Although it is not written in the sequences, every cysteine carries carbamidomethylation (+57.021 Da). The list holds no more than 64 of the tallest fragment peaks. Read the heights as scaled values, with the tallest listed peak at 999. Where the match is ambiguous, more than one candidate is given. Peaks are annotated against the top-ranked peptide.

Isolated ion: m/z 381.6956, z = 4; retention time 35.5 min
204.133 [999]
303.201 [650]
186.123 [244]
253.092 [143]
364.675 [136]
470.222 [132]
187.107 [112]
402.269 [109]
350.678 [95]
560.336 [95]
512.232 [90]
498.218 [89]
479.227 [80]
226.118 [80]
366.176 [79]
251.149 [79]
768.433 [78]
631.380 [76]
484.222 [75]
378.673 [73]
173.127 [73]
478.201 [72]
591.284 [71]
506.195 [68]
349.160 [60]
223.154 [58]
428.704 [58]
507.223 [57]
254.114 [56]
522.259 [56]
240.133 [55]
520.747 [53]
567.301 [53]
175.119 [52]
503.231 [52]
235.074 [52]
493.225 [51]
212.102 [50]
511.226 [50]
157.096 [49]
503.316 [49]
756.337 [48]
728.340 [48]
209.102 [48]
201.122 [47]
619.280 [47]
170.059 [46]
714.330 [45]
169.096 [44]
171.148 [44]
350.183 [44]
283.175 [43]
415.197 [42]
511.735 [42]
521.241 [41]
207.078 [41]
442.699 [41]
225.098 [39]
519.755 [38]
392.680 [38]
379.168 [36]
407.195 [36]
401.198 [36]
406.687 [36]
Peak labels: 204.133 y2, 303.201 y3, 402.269 y4, 503.316 y5, 560.336 y6, 631.380 y7, 768.433 y8, 567.301 y11^2, 235.074 b2, 506.195 b5, 756.337 b7, 378.673 b7^2, 511.226 b10^2, 186.123 y2-H2O, 187.107 y2-NH3, 207.078 a2, 728.340 a7, 157.096 int. GV, 173.127 int. TV-CO, 201.122 int. TV, 209.102 int. HA, 223.154 int. HI-CO, 225.098 int. DH-CO, 251.149 int. HI, 253.092 int. DH, 366.176 int. DHI, 503.231 int. DHIH
Rank 1: M[Dioxidation]AGVDHIHAGTVVGK
Estimated probability: 85%
Matched intensity: 62%; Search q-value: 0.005; Observed mass: 1522.753 Da; Residues the ladder does not order: M1-A2, G3-V4, H6-I7, G14-K15

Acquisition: Proteins were subjected to digestion with trypsin. Source instrument: Q Exactive.